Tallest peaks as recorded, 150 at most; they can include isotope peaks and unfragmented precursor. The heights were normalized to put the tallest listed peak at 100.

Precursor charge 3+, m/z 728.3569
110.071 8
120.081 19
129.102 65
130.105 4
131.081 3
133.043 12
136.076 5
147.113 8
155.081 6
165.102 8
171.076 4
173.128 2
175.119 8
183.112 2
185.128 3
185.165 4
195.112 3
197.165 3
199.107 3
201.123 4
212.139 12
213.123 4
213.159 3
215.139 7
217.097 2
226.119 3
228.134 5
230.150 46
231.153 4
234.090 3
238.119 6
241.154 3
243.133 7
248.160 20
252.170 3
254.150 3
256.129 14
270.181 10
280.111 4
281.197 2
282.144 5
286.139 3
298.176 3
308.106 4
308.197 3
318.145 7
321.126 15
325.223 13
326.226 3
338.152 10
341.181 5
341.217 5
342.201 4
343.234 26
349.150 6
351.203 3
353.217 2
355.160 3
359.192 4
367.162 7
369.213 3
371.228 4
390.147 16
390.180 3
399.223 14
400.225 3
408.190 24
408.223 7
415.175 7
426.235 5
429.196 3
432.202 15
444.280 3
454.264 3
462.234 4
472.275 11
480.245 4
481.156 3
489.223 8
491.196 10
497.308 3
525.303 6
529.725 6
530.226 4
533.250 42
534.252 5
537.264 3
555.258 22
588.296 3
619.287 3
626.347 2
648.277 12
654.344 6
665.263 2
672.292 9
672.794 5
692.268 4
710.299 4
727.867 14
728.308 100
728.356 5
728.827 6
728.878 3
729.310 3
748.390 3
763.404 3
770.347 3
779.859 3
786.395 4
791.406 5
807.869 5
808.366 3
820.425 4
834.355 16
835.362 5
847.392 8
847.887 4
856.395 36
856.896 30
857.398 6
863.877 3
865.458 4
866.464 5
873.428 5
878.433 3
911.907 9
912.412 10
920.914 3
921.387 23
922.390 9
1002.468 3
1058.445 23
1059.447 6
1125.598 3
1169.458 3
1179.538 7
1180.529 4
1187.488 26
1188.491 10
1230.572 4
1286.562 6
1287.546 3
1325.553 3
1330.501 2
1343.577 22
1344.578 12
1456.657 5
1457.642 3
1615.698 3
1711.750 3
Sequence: TKIEPGTLGVEHSWDTPC[Carbamidomethyl]R 99%
Chemical formula: C94H147N27O31S
Error: +0.5 ppm
Matched intensity: 51%
Protein: Olfactomedin-like protein 1 (OLFML1, Q6UWY5)
Organism: Homo sapiens
What each peak is: b2 (230.150), y4 (533.250), y15^2 (856.395), y15^2 isotope (856.896), y9 (1187.488), b3 (343.234), y7 (921.387), y8 (1058.445), y11 (1343.577), y6 (834.355), y3 (432.202), int. PGT (256.129), int. LGVE (399.223), b3-H2O (325.223), y5 (648.277), y11 isotope (1344.578), b2-H2O (212.139), imm(C(cam)) (133.043), b4 (472.275), y9 isotope (1188.491), y16-H2O^2 isotope (912.412), int. LGV (270.181), y7 isotope (922.390), y11^2 (672.292), y16-H2O^2 (911.907), y1 (175.119), y15-H2O^2 (847.392), imm(H) (110.071), int. IE (243.133), int. TL (215.139), y3-NH3 (415.175), y8^2 (529.725), int. PGTLGV (525.303), y8 isotope (1059.447), y15^2 2nd isotope (857.398), y10 (1286.562), int. PGT-H2O (238.119), int. PG (155.081), int. PGTLG (426.235), y14^2 (807.869), y4 isotope (534.252), y12 (1456.657), y11^2 isotope (672.794), p^3 (728.356), y6 isotope (835.362), b2-NH3 (213.123), b2 isotope (231.153), y15-H2O^2 isotope (847.887), int. KIE (371.228), y8^2 isotope (530.226), int. PGTL (369.213), y14^2 isotope (808.366), int. GVE (286.139), y16^2 (920.914), int. TP (199.107), b3-H2O isotope (326.226), int. LGVE isotope (400.225), y13-H2O^2 (770.347), a4 (444.280), b4-H2O (454.264), b6 (626.347), int. KIE-H2O (353.217)

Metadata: This sample is of Homo sapiens origin. Experimental condition: clinical group: histologically normal; time: adult; material: gallbladder; extract: basic reversed-phase peptide fractionation; method: basic reversed-phase fractionation, LTQ Orbitrap Elite; fraction: 09. Ion dissociation was performed by HCD.